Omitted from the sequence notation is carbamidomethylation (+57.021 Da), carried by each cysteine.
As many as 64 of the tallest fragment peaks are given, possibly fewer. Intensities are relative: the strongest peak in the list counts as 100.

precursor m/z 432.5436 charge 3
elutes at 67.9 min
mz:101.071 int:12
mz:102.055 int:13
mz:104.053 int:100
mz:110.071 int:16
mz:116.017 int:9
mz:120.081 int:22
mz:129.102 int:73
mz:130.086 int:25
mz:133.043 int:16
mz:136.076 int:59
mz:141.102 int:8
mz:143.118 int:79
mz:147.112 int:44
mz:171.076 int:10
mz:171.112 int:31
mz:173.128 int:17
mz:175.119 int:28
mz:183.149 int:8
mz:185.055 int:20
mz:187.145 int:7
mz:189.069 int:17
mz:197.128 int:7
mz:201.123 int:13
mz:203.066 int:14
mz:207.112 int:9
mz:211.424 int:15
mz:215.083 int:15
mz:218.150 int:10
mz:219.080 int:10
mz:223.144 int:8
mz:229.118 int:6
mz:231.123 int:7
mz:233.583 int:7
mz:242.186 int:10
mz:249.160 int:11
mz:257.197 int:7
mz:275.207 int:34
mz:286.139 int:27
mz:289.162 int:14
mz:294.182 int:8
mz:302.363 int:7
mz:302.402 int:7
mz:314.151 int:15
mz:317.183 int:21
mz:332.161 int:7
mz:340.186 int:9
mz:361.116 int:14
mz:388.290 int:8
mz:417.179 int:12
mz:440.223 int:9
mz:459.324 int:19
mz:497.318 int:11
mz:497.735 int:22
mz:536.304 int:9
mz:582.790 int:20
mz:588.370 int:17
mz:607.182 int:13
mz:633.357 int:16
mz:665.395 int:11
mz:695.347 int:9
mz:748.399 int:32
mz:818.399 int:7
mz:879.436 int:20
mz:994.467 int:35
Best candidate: MGLDMCEAIKK
Match confidence: confident
PTMs: only the fixed ones
Chemical formula: C53H94N14O17S3
Monoisotopic mass: 1294.6084 Da
Error: +0.5 ppm
Explained intensity: 48%
Bond coverage: 10 of 10
Neutral mass: 1294.609 Da
Residues whose order the peaks leave open: none
Peak identities:
ion	m/z
y1	147.11
y2	275.21
y3	388.29
y4	459.32
y5	588.37
y6	748.40
y7	879.44
y7²⁺	440.22
y8	994.47
y8²⁺	497.74
y8³⁺	332.16
y10²⁺	582.79
b2	189.07
b4	417.18
y1-H2O	129.10
y1-NH3	130.09
y2-H2O	257.20
int. GLD	286.14
int. CEA	361.12
immonium E	102.06
immonium M	104.05
immonium C(cam)	133.04

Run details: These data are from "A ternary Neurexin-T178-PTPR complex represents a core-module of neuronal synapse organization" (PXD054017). The study covers Mus musculus and Rattus norvegicus. Digestion: trypsin. Fragmentation = HCD.